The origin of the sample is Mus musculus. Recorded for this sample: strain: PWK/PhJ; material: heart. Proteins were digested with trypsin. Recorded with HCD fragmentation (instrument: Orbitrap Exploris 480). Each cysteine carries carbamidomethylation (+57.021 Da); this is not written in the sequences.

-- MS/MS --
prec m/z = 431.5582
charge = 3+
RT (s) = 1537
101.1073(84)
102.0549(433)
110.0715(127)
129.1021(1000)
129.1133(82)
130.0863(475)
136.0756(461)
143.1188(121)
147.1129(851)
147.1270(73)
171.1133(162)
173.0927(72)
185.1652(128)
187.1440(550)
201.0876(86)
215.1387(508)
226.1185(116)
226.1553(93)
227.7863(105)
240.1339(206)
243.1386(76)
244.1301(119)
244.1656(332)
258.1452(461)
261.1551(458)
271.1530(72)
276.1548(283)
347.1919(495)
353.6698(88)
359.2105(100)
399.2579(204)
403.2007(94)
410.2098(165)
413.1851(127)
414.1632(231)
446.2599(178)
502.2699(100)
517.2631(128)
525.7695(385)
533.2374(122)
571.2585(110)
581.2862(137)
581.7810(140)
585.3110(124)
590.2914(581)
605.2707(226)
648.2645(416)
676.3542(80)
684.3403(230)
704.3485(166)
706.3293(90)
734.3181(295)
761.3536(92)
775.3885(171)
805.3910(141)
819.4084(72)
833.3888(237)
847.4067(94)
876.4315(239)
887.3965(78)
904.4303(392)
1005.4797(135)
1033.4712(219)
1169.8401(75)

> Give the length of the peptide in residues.
Residues: 11.

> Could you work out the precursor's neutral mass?
The neutral mass is 1291.653 Da, from (m/z − 1.00728) × 3.

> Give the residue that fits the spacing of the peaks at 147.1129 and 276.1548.
The distance between the peaks is 129.0419, which fits the residue mass of glutamate (E), 129.0426.

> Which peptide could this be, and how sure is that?
LENRGNYVAEK
Probability: 99%

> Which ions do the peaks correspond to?
101.1073 immonium K | 102.0549 immonium E | 129.1021 y1-H2O | 129.1133 immonium R | 130.0863 y1-NH3 | 136.0756 immonium Y | 147.1129 y1 | 215.1387 a2 | 258.1452 y2-H2O | 276.1548 y2 | 347.1919 y3 | 353.6698 y6-NH3^2 | 446.2599 y4 | 525.7695 y9^2 | 581.2862 y10-H2O^2 | 581.7810 y10-NH3^2 | 590.2914 y10^2 | 684.3403 b6 | 819.4084 a7 | 847.4067 b7

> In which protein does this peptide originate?
Betaine--homocysteine S-methyltransferase 1 (Bhmt, O35490), residues 83 to 93 (other genes whose proteins hold it: 1).

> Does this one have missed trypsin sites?
Count: 1. Location: after R4.

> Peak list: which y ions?
y1, y2, y3, y4, y9 and y10.

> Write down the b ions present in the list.
b6 and b7.